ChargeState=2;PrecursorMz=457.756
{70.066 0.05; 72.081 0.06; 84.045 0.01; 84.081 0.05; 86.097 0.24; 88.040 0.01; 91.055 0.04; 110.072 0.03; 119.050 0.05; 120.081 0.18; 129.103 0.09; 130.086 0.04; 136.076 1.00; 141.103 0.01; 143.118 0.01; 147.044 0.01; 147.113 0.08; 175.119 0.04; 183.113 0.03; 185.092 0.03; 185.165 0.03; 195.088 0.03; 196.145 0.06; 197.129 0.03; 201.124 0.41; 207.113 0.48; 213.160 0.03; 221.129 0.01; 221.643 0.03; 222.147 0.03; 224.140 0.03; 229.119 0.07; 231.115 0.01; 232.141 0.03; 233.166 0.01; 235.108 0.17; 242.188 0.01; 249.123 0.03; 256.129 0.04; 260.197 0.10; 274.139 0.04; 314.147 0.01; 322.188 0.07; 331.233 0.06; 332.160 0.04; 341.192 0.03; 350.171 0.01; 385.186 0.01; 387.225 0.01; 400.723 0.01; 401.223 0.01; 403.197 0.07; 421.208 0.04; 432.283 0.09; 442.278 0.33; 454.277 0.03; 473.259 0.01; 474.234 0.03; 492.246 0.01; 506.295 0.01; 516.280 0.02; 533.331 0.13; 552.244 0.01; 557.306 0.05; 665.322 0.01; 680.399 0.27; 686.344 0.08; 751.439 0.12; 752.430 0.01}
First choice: YAFTTALK 0.90
Elemental formula: C44H67N9O12
Theoretical neutral mass: 913.4909 Da
Intensity explained: 63%
Precursor neutral mass: 913.497 Da
Order not fixed by the main ion series: none
Marked peaks: y1 147.113, y2 260.197, y3 331.233, y4 432.283, y5 533.331, y6 680.399, y7 751.439, b2 235.108, y1-H2O 129.103, y1-NH3 130.086, y2-H2O 242.188, a2 207.113, internal FT-CO 221.129, internal FT-H2O 231.115, internal FT 249.123, internal TTA-H2O 256.129, internal TTA 274.139, internal FTT-H2O 332.160, internal FTT 350.171, internal TTAL 387.225, internal AFTT 421.208, imm(K-NH3) 84.081, imm(L/I) 86.097, imm(F) 120.081, imm(Y) 136.076

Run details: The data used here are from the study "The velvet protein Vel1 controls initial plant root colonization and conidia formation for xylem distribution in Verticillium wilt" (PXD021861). The sample under study is from Verticillium dahliae JR2. Sample conditions: strain: JR2; material: mycelium; medium: potato dextrose medium; time: 72 h growth; extract: GFP-Trap affinity pull-down. The digest was prepared with trypsin. The experiment used Q Exactive HF as its mass spectrometer. Fragments with a clear isotope pattern were recalculated as singly charged ions.